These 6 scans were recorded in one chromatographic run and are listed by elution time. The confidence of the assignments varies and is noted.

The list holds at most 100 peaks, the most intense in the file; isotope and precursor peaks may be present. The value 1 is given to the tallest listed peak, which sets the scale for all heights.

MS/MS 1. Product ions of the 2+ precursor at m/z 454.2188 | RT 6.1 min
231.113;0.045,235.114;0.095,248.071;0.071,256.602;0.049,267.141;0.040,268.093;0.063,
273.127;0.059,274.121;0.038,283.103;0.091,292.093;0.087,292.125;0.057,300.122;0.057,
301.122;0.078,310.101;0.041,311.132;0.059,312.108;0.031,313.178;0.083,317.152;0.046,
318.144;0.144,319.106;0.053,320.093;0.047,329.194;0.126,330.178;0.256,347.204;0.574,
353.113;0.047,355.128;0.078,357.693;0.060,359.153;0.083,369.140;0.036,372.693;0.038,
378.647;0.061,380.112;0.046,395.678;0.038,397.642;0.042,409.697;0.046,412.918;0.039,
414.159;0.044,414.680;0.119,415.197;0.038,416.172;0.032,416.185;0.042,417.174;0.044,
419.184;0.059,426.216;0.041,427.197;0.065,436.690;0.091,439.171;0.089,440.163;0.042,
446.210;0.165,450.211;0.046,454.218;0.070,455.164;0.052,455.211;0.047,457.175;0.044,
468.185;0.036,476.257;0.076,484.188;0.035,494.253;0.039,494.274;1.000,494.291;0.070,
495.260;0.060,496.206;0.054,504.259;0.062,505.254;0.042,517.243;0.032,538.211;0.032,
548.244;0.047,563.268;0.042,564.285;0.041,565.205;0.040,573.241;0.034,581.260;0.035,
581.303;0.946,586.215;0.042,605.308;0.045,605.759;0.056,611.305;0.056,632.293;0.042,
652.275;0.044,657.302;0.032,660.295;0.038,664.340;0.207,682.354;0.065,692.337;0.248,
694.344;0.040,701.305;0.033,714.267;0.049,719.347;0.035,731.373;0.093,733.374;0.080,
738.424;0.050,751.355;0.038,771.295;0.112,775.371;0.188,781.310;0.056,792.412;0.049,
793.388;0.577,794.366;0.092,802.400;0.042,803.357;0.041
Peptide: DQT[-18.0106]SFTAR, 70%; or D[-18.0106]QTSFTAR, 15%
The doubt is over which residue is modified.
Ions assigned for the leading candidate: 310.101 (b(3)-17), 318.144 (internal T[-18.0106]SF), 329.194 (y(3)-18), 330.178 (y(3)-17), 347.204 (y(3)), 414.159 (b(4)), 454.218 (parent^2), 476.257 (y(4)-18), 494.274 (y(4)), 564.285 (y(5)-17), 581.303 (y(5)), 664.340 (y(6)), 775.371 (y(7)-17), 792.412 (y(7))

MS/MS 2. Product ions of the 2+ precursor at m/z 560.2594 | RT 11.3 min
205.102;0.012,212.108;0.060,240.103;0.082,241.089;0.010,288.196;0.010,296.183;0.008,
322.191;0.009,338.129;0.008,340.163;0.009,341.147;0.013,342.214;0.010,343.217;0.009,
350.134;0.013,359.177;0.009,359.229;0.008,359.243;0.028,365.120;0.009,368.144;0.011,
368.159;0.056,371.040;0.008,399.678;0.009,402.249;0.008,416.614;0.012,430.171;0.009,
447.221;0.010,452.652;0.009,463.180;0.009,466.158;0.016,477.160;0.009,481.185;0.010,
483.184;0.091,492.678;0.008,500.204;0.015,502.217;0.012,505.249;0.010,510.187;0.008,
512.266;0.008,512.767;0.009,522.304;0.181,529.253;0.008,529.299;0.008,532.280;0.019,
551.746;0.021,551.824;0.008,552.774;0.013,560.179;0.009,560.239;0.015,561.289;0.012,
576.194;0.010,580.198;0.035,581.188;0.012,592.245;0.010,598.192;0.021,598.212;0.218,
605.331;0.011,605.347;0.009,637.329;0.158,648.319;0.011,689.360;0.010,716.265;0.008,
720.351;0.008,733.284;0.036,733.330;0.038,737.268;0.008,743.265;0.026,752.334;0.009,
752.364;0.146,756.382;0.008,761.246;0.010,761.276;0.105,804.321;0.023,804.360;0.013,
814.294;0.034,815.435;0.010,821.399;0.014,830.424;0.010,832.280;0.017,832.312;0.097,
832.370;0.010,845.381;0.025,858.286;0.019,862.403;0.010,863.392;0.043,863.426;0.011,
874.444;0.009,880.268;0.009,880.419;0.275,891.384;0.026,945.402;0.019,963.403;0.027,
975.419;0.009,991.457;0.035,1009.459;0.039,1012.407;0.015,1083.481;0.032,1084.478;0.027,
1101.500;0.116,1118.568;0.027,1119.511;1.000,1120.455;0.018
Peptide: QE[-18.0106]QDDYALR, 80%
Ions assigned: 240.103 (b(2)), 340.163 (a(3)), 342.214 (y(3)-17), 350.134 (internal DYA), 359.243 (y(3)), 368.159 (b(3)), 466.158 (b(4)-17), 483.184 (b(4)), 522.304 (y(4)), 551.746 (parent-17^2), 580.198 (b(5)-18), 581.188 (b(5)-17), 598.212 (b(5)), 637.329 (y(5)), 733.284 (a(6)), 743.265 (b(6)-18), 752.364 (y(6)), 761.276 (b(6)), 804.321 (a(7)), 814.294 (b(7)-18), 832.312 (b(7)), 862.403 (y(7)-18), 863.392 (y(7)-17), 880.419 (y(7)), 945.402 (b(8)), 991.457 (y(8)), 1119.511 (parent)

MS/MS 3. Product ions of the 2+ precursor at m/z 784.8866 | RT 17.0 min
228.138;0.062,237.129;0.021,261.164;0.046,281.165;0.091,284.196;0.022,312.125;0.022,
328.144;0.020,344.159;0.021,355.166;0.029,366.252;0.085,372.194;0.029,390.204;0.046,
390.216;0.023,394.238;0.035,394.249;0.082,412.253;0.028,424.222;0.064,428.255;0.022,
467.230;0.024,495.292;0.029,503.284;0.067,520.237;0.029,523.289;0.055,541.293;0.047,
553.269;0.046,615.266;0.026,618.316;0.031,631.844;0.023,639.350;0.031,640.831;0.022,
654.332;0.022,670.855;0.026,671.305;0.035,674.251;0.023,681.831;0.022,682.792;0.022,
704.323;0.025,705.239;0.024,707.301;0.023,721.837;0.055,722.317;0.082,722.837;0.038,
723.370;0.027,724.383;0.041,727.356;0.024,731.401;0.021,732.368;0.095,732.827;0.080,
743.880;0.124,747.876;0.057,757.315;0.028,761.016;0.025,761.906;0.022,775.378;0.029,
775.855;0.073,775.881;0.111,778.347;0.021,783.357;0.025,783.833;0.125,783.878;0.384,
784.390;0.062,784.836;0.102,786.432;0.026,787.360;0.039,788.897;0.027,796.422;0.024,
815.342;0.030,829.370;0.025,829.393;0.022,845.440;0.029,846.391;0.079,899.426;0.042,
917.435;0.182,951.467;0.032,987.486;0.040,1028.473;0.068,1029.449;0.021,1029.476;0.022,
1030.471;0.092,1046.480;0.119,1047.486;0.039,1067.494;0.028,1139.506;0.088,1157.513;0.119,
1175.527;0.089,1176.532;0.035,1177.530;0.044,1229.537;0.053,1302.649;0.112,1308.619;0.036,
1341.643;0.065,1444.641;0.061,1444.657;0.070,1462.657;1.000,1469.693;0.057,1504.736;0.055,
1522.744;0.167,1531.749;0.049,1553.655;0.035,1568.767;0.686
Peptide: VQALE[-18.0106]EANNDLENK, 70%
Ions assigned: 228.138 (b(2)), 281.165 (b(3)-18), 372.194 (y(3)-18), 390.204 (y(3)), 394.249 (b(4)-18), 412.253 (b(4)), 424.222 (internal QALE[-18.0106]), 495.292 (a(5)), 503.284 (y(4)), 523.289 (b(5)), 618.316 (y(5)), 671.305 (y(12)^2), 723.370 (b(7)), 732.368 (y(6)), 775.881 (parent-18^2), 829.370 (y(7)-17), 846.391 (y(7)), 899.426 (y(8)-18), 917.435 (y(8)), 951.467 (b(9)), 1028.473 (y(9)-18), 1029.449 (y(9)-17), 1029.476 (y(9)-18 M+1), 1046.480 (y(9)), 1047.486 (y(9) M+1), 1139.506 (y(10)-18), 1157.513 (y(10)), 1308.619 (b(12)), 1341.643 (y(12)), 1469.693 (y(13)), 1568.767 (parent)

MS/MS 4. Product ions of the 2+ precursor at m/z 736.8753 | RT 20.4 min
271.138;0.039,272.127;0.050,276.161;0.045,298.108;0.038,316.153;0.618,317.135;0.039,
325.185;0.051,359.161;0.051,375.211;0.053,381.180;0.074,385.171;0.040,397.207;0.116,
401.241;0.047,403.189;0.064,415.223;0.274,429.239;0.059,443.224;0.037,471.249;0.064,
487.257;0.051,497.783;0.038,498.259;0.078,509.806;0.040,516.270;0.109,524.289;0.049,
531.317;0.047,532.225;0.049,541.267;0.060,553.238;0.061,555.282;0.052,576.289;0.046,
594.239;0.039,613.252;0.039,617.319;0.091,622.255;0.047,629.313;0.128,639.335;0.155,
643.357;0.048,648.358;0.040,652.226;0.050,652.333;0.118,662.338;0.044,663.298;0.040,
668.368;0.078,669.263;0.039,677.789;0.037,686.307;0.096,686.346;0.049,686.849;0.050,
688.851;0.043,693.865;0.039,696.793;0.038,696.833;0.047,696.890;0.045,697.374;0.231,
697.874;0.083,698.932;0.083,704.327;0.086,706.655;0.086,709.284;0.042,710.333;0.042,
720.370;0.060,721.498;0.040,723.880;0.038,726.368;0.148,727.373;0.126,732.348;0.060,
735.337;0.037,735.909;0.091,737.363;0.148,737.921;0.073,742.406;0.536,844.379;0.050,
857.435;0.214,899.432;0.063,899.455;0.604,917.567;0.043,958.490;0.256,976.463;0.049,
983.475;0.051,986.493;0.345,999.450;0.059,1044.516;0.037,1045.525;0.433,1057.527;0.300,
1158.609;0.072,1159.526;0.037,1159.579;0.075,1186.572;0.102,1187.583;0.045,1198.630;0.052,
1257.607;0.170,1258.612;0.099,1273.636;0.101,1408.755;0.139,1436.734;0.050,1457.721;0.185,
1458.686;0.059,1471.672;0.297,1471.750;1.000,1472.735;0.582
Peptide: TLAEASPYYESLK selected as M+1, 99%
Molecular formula: C67H102N14O23 | Explained intensity: 32%
Ions assigned: 272.127 (internal AEA), 359.161 (internal AEAS), 385.171 (internal EASP), 397.207 (b(4)-18), 415.223 (b(4)), 555.282 (b(6)-18), 629.313 (y(11)^2), 639.335 (y(5)), 652.333 (b(7)-18), 899.455 (y(7)), 986.493 (y(8)), 1057.527 (y(9)), 1186.572 (y(10)), 1187.583 (y(10) M+1), 1257.607 (y(11)), 1258.612 (y(11) M+1), 1471.750 (parent)

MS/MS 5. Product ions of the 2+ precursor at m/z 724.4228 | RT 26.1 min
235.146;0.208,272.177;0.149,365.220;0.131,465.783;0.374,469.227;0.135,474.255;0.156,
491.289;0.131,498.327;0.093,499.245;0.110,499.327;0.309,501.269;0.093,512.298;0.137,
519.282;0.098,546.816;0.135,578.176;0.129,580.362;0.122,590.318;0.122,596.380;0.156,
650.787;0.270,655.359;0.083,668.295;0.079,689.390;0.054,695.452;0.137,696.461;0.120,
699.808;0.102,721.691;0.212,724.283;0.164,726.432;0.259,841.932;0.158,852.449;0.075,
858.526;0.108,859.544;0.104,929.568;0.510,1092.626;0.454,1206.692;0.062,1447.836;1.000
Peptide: ELLYAYVVPKPR, 90%
Molecular formula: C70H110N16O17 | Explained intensity: 47%
Ions assigned: 491.289 (a(4)), 501.269 (b(4)-18), 519.282 (b(4)), 546.816 (y(9)^2), 590.318 (b(5)), 596.380 (y(5)), 695.452 (y(6)), 696.461 (y(6) M+1), 852.449 (b(7)), 858.526 (y(7)), 929.568 (y(8)), 1092.626 (y(9)), 1447.836 (parent)

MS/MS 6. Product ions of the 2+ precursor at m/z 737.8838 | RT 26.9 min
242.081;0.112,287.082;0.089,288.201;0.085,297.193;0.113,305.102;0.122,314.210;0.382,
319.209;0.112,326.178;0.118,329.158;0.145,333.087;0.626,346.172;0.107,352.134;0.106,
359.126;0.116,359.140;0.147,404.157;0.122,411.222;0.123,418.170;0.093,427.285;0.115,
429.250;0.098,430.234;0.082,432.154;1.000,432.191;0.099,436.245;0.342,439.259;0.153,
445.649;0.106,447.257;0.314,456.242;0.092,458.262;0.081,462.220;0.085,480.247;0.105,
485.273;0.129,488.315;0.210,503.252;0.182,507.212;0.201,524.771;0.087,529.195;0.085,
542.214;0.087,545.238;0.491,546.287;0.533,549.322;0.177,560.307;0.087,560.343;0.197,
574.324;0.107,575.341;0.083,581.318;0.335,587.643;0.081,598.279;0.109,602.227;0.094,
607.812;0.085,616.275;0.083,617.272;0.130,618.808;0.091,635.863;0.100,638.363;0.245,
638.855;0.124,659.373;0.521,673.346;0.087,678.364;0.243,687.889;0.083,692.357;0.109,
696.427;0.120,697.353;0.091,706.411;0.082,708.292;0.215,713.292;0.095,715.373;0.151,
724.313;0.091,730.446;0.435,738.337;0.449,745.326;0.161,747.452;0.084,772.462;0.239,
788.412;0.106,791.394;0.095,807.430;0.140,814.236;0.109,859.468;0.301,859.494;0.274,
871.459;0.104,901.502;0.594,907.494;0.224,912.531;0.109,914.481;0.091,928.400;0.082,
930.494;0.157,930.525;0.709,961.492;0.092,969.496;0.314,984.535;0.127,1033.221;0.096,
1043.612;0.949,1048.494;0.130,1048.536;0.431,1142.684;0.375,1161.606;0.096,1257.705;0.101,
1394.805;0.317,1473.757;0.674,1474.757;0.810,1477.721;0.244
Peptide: [+57.0215]-C[+57.0215]DVIAEGIIQATK, 90%
Molecular formula: C62H107N17O22S | Explained intensity: 34%
Ions assigned: 333.087 (b(2)), 404.157 (a(3)), 429.250 (y(4)-18), 430.234 (y(4)-17), 432.154 (b(3)), 447.257 (y(4)), 545.238 (b(4)), 560.343 (y(5)), 616.275 (b(5)), 730.446 (y(7)), 745.326 (b(6)), 859.494 (y(8)), 912.531 (y(9)-18), 930.525 (y(9)), 1043.612 (y(10)), 1142.684 (y(11)), 1257.705 (y(12)), 1474.757 (parent)

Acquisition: Enzyme used for proteolysis: trypsin. The experiment used timsTOF Pro as its mass spectrometer.